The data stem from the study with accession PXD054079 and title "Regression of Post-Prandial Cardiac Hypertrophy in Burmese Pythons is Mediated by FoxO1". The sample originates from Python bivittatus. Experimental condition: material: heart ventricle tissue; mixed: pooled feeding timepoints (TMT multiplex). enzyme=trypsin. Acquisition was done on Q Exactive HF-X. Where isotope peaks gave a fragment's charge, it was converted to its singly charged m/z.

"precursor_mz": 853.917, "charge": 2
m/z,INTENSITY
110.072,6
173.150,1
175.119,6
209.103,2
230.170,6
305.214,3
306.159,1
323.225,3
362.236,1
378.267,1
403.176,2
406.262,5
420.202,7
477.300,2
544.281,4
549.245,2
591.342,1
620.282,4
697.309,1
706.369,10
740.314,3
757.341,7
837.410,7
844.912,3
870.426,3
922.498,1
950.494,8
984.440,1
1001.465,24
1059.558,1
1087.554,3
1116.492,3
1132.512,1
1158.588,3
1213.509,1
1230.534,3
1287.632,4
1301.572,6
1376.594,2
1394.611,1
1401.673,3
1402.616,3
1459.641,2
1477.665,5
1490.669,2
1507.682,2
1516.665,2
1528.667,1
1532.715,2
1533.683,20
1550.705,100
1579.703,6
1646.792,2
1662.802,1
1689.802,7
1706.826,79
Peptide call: [+304.2071]-TANDMIHAENMR (0.99)
PTMs: a TMTpro tag on the N-terminus; Formula: C63[13C]7H116N20[15N]2O23S2; Explained intensity: 56%; Bonds covered: 11 of 11; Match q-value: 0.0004; Protein's organism: Python bivittatus; Residues whose order the peaks leave open: none
What each peak is: 175.119: y1; 306.159: y2; 420.202: y3; 549.245: y4; 620.282: y5; 757.341: y6; 870.426: y7; 1001.465: y8; 1116.492: y9; 1230.534: y10; 1301.572: y11; 406.262: b1; 477.300: b2; 591.342: b3; 706.369: b4; 837.410: b5; 950.494: b6; 1087.554: b7; 544.281: b7++; 1158.588: b8; 1287.632: b9; 1401.673: b10; 1532.715: b11; 403.176: y3-NH3; 740.314: y6-NH3; 984.440: y8-NH3; 1213.509: y10-NH3; 378.267: a1; 922.498: a6; 1059.558: a7; 844.912: p-H2O++; 1706.826: p; 110.072: imm. H; 305.214: whole tag